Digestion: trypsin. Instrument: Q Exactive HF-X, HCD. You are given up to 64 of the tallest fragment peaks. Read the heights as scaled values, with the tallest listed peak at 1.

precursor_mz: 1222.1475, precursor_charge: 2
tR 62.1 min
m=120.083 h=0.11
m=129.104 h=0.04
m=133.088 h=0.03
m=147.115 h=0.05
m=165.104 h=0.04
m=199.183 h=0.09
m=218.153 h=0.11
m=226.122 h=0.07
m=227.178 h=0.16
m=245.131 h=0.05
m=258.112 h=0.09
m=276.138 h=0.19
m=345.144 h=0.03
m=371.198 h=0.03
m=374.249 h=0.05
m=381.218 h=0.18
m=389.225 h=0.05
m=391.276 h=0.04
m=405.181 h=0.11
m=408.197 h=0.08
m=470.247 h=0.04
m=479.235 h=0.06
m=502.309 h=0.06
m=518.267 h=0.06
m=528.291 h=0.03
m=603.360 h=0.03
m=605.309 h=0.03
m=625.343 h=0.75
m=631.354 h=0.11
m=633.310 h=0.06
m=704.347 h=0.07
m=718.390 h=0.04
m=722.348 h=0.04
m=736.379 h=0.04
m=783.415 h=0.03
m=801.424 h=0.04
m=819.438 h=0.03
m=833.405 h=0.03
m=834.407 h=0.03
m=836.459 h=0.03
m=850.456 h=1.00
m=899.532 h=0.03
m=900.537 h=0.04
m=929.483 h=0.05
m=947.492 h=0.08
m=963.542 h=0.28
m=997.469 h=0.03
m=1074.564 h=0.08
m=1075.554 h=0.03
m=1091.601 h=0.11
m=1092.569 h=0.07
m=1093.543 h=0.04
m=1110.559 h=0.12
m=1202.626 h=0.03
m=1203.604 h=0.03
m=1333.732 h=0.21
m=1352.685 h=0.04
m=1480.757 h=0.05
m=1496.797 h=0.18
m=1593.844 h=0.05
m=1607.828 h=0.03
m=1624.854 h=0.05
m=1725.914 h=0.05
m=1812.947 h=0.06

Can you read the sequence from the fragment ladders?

The precursor ion (m/z 1222.1475, charge 2+) has a neutral mass of 2442.280 Da.

Start at 19.018 (water plus a proton) and follow the y series from the C-terminus:
y1 147.115: +128.097 = K
y2 218.153: +71.038 = A
y3 381.218: +163.065 = Y
y4 528.291: +147.073 = F
y5 625.343: +97.052 = P
y7 850.456: +225.113 = a gap that fits P + Q (order open)
y8 963.542: +113.086 = L/I
y9 1091.601: +128.059 = Q
y11 1333.732: +242.131 = a gap that fits E + L/I, or K + N (order open)
y12 1496.797: +163.065 = Y
y13 1624.854: +128.057 = Q
y14 1725.914: +101.060 = T
y15 1812.947: +87.033 = S
Last y ion to MH+: 630.34 = an unresolved gap

Series: b; read from: N-terminus; start: a proton (1.007):
b2 227.178: +226.171 = tentatively L/I + L/I
b3 374.249: +147.071 = F
b4 502.309: +128.060 = Q
b5 631.354: +129.045 = E
b6 718.390: +87.036 = S
b7 819.438: +101.048 = T
b8 947.492: +128.054 = Q
b9 1110.559: +163.067 = Y
b11 1352.685: +242.126 = a gap that fits E + L/I, or K + N (order open)
b12 1480.757: +128.072 = Q
b13 1593.844: +113.087 = L/I

Reading, N- to C-terminus: <226.171>FQESTQY<242.126>QL<225.113>PFYAK (unresolved stretches are given as masses). Any L could be I.

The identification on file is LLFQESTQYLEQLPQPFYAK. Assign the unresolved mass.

Gap 226.171 -> LL (226.168)
Gap 242.126 -> LE (242.127)
Gap 225.113 -> PQ (225.111)
Its calculated mass is 2442.247 Da, and the precursor gives 2442.280.

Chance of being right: 99%
Fragment assignments: y(1) at 147.115; y(2) at 218.153; y(3) at 381.218; y(4) at 528.291; y(5) at 625.343; y(7) at 850.456; y(8) at 963.542; y(9) at 1091.601; y(11) at 1333.732; y(12) at 1496.797; y(13) at 1624.854; y(14) at 1725.914; y(15) at 1812.947; b(2) at 227.178; b(3) at 374.249; b(4) at 502.309; b(5) at 631.354; b(6) at 718.390; b(7) at 819.438; b(8) at 947.492; b(9) at 1110.559; b(11) at 1352.685; b(12) at 1480.757; b(13) at 1593.844; y(1)-H2O at 129.104; y(6)-NH3 at 736.379; y(10)-H2O at 1202.626; y(13)-NH3 at 1607.828; b(7)-H2O at 801.424; b(8)-H2O at 929.483; b(9)-NH3 at 1093.543; a(2) at 199.183; a(5) at 603.360; int PQ at 226.122; int PF at 245.131; int QE at 258.112; int FQ at 276.138; int QES at 345.144; int LEQ at 371.198; int LFQ at 389.225; int FQE at 405.181; int PFY at 408.197; int PQPF at 470.247; int PFYA at 479.235; int LFQE at 518.267; int PQPFY at 633.310; int PQPFYA at 704.347; imm(F) at 120.083